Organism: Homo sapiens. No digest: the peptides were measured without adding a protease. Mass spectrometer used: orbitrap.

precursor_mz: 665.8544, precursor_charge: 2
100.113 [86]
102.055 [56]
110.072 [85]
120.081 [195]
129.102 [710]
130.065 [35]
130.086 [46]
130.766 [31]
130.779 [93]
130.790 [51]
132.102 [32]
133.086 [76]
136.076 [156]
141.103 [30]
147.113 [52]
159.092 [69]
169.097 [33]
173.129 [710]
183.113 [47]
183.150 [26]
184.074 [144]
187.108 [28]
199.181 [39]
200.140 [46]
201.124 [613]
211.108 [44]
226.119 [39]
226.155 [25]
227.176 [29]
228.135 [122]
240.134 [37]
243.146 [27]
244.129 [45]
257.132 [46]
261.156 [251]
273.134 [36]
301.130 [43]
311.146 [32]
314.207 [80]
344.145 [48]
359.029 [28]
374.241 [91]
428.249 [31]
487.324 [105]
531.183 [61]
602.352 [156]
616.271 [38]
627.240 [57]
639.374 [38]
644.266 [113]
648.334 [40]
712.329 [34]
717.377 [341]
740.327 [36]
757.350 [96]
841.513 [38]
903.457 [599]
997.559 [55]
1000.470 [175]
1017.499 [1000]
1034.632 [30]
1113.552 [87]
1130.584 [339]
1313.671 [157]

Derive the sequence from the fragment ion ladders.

Precursor m/z 665.8544, charge 2+, neutral mass 1329.694 Da.

From a start of water plus a proton (19.018), the y ions read from the C-terminal end:
y1 147.113: +128.095 = K
y2 261.156: +114.043 = N
y3 374.241: +113.085 = L/I
y4 487.324: +113.083 = L/I
y5 602.352: +115.028 = D
y6 717.377: +115.025 = D
y7 903.457: +186.080 = W
y8 1017.499: +114.042 = N
y9 1130.584: +113.085 = L/I
How far from the last y ion to MH+? 200.12 = possibly L/I + S, or T + V (order not shown)

b ions in order from the N-terminus, measured from a proton (1.007):
b2 201.124: +200.117 = possibly L/I + S, or T + V (order not shown)
b3 314.207: +113.083 = L/I
b4 428.249: +114.042 = N

Partial sequence: [200.117]LNWDDLLNK. Each L may be isoleucine.

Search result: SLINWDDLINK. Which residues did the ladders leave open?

The gap of 200.117 is SL, calculated 200.116.
Its calculated mass is 1329.693 Da, and the precursor gives 1329.694.

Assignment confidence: 99%
Fragment annotation:
147.113: y1
261.156: y2
374.241: y3
487.324: y4
602.352: y5
717.377: y6
903.457: y7
1017.499: y8
1130.584: y9
201.124: b2
314.207: b3
428.249: b4
129.102: y1-H2O
130.086: y1-NH3
243.146: y2-H2O
244.129: y2-NH3
1000.470: y8-NH3
1113.552: y9-NH3
183.113: b2-H2O
712.329: b6-NH3
173.129: a2
199.181: int(LI-CO)
200.140: int(IN-CO)
227.176: int(LI)
228.135: int(IN)
273.134: int(NW-CO)
301.130: int(NW)
344.145: int(DDL)
531.183: int(NWDD)
159.092: imm W